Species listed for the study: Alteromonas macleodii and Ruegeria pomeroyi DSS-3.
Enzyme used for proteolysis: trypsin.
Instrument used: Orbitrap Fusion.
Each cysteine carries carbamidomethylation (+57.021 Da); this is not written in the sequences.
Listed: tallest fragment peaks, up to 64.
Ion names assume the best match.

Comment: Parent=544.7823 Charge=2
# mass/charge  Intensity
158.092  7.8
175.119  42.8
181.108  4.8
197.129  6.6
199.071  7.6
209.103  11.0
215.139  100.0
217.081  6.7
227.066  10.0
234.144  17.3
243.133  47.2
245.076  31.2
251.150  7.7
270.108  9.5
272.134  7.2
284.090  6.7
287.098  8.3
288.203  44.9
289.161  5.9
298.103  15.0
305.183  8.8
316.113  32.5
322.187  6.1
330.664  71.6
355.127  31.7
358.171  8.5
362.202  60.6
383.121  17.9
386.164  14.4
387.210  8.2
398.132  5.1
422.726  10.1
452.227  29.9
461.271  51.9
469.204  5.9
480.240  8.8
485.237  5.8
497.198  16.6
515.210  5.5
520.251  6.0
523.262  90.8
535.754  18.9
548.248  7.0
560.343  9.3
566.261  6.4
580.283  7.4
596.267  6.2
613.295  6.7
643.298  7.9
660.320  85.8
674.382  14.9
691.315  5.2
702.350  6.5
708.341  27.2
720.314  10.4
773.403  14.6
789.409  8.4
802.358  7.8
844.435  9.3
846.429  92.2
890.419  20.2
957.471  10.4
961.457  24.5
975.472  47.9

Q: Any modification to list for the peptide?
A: None.

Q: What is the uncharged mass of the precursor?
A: It is 1087.550 Da, since (m/z − 1.00728) × 2 gives that value.

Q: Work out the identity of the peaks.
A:
215.14: a2+
234.14: y2+
243.13: b2+
287.10: int. GDN
305.18: y3+
362.20: y4+
386.16: int. GDNV
461.27: y5+
560.34: y6+
674.38: y7+
789.41: y8+
846.43: y9+
975.47: y10+

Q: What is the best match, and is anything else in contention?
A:
1. IEGDNVVGASK	0.99
Likely also present: EDALHAYNR, charge 2, m/z 544.76; its peaks: y1+ 175.12, b2+ 245.08, y2+ 289.16, b3+ 316.11, y3+ 452.23, y4+ 523.26, y5+ 660.32, y6+ 773.40